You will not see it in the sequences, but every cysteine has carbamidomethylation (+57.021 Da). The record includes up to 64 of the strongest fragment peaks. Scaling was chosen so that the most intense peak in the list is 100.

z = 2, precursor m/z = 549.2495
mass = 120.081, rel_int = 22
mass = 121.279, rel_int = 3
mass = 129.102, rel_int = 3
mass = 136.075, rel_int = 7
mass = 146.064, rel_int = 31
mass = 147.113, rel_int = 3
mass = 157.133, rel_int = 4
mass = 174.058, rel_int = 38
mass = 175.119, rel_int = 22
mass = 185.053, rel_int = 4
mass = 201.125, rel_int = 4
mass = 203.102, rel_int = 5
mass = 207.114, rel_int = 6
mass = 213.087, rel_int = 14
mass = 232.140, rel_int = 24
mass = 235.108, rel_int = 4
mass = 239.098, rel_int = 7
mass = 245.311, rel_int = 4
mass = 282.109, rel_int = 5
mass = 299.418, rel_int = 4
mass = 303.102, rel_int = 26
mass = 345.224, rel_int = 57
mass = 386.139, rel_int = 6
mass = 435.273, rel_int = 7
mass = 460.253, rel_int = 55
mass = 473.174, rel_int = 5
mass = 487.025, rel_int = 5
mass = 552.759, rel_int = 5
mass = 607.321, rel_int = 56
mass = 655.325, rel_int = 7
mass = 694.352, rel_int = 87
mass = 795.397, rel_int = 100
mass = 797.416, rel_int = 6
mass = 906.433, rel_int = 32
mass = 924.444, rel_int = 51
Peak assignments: 175.119 [y1 +R]; 232.140 [y2 +G]; 345.224 [y3 +I]; 460.253 [y4 +D]; 607.321 [y5 +F]; 694.352 [y6 +S]; 795.397 [y7 +T]; 924.444 [y8 +E]; 174.058 [b1 +[Acetyl]-M]; 303.102 [b2 +E]; 906.433 [y8-H2O]; 386.139 [b3-H2O]; 473.174 [b4-H2O]; 146.064 [a1]; 207.114 [int SF-CO]; 235.108 [int SF]; 120.081 [imm. F]
Best match: [Acetyl]-METSFDIGR (prob. 0.99)
Mods: acetylation on the N-terminus; Chemical formula: C46H72N12O17S; Monoisotopic mass: 1096.4859 Da; Mass error: -1.3 ppm; Intensity explained: 86%; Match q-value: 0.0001; Organism: Trichoplusia ni; Neutral mass: 1096.484 Da

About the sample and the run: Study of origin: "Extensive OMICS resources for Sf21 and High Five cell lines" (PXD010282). Species in the dataset: Spodoptera frugiperda and Trichoplusia ni. Conditions of this sample: strain: High Five; material: cells; extract: tryptic peptides, high pH reversed-phase prefractionated; method: MaxQuant Andromeda peak list, HCD FTMS. The digest was prepared with trypsin. Where isotope peaks gave a fragment's charge, it was converted to its singly charged m/z.